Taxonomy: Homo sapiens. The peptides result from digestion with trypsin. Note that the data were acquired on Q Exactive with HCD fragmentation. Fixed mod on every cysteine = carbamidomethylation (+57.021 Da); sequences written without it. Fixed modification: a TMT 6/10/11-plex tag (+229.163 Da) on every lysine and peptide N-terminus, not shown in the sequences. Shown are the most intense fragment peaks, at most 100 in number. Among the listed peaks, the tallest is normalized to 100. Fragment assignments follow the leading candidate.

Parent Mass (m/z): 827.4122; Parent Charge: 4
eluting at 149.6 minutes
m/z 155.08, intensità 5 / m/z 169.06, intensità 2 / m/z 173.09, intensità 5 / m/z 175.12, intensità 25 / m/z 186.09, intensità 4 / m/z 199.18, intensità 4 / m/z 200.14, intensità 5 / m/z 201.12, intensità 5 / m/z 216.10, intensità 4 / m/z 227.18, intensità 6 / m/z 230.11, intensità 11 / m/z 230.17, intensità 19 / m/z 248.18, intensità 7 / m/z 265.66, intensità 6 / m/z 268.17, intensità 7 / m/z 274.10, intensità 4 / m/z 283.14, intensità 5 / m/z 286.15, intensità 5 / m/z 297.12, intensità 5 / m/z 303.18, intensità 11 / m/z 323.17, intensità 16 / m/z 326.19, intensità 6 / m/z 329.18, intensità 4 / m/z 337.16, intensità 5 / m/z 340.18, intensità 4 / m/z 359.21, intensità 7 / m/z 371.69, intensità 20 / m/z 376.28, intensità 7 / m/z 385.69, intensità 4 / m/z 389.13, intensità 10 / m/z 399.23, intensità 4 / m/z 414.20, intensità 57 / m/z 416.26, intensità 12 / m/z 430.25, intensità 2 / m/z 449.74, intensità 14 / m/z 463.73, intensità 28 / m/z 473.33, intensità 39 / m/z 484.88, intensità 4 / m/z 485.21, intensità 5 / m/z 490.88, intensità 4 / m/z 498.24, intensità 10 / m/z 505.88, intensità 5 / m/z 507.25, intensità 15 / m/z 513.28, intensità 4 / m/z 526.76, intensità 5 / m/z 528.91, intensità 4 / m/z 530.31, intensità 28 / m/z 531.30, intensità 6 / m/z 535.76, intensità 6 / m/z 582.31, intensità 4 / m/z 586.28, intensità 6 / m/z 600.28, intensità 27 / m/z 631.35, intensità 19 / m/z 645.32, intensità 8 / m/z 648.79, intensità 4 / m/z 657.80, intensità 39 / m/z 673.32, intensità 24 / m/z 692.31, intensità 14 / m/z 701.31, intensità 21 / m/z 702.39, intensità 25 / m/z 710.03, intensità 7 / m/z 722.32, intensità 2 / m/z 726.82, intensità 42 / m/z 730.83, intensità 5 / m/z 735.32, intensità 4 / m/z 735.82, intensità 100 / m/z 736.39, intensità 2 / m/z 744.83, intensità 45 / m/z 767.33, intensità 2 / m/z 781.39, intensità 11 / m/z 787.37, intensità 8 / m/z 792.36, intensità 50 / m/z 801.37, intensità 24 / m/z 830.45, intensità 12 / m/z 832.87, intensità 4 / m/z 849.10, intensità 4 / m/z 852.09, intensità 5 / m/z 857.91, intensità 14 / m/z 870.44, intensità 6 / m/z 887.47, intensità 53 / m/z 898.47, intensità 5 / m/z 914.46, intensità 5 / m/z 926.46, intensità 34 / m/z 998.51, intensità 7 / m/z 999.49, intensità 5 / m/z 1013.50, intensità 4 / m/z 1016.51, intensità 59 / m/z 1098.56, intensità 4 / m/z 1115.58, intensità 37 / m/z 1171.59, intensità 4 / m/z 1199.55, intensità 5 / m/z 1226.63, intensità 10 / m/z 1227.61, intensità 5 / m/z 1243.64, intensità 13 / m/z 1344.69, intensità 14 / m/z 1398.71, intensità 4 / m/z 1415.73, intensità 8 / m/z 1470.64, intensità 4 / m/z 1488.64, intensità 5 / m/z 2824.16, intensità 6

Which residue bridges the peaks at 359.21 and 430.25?
The two peaks differ by 71.04; this matches alanine (A), residue mass 71.04.

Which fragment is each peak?
y1 +R 175.12
y2 +Q 303.18
y3 +L 416.26
y4 +N 530.31
y5 +T 631.35
y6 +A 702.39
y7 +Q 830.45
y8 +G 887.47
y9 +E 1016.51
y10 +V 1115.58
y11 +Q 1243.64
y12 +T 1344.69
y13 +A 1415.73
b1 +E 359.21
b2 +A 430.25
y2-NH3 286.15
y3-NH3 399.23
y4-NH3 513.28
y8-NH3 870.44
y9-H2O 998.51
y9-NH3 999.49
y10-NH3 1098.56
b4-CH4SO 673.32
b7-CH4SO 926.46
b8-CH4SO 1013.50
b10-CH4SO 1199.55
b13-CH4SO 1488.64
int SGE 274.10
int TQV 329.18
int SGED 389.13
int QVEG 414.20
tag ion 230.17

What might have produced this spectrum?
EAM(+15.99)CPGVSGEDSSLLLATQVEGQATNLQR - secure, 99%

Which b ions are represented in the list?
b1 and b2.